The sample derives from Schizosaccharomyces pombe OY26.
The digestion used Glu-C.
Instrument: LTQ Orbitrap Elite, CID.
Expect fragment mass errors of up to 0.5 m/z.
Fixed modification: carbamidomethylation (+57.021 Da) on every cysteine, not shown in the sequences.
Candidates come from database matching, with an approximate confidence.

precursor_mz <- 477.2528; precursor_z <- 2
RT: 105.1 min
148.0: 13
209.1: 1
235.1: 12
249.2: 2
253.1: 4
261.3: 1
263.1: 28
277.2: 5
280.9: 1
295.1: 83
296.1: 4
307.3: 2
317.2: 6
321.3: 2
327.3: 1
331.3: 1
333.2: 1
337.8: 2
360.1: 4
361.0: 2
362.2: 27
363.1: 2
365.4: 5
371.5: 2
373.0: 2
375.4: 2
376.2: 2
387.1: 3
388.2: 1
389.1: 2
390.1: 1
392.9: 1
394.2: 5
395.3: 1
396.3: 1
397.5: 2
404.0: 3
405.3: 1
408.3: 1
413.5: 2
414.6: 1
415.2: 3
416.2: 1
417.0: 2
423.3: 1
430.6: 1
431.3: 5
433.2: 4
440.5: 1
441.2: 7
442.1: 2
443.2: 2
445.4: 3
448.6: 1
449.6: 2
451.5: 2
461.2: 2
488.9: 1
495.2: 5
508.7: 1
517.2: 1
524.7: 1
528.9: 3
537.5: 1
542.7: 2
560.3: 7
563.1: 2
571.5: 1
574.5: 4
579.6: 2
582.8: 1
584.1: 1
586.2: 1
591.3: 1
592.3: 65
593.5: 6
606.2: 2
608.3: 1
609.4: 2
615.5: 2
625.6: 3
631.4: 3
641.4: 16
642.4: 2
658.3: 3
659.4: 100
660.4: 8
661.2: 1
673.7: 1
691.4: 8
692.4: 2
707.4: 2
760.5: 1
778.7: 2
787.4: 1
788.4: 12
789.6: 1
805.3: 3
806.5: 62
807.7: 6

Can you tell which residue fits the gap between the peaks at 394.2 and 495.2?
The gap equals 101.0 and corresponds to threonine (T), which has a residue mass of 101.0.

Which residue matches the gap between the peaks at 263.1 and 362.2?
Observed 99.1, residue mass 99.1, matched to valine (V).

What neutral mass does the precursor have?
From (m/z − 1.00728) × 2 we get 952.491 Da.

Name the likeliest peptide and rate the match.
VYVPTVFE (confidence 99%)

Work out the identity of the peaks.
b6 659.4; y2 295.1; y5 592.3; b7 806.5; b2 263.1; b3 362.2; b6-H2O 641.4; y1 148.0; a2 235.1; b7-H2O 788.4; b6 iso1 660.4; y6 691.4; b5 560.3; b4-H2O 441.2; y5 iso1 593.5; a4 431.3; y3 394.2; y4 495.2; a6 631.4; b3 iso1 363.1; b4-H2O iso1 442.1; b6-H2O iso1 642.4; y6 iso1 692.4; y3 iso1 395.3

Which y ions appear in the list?
y1, y2, y3, y4, y5 and y6.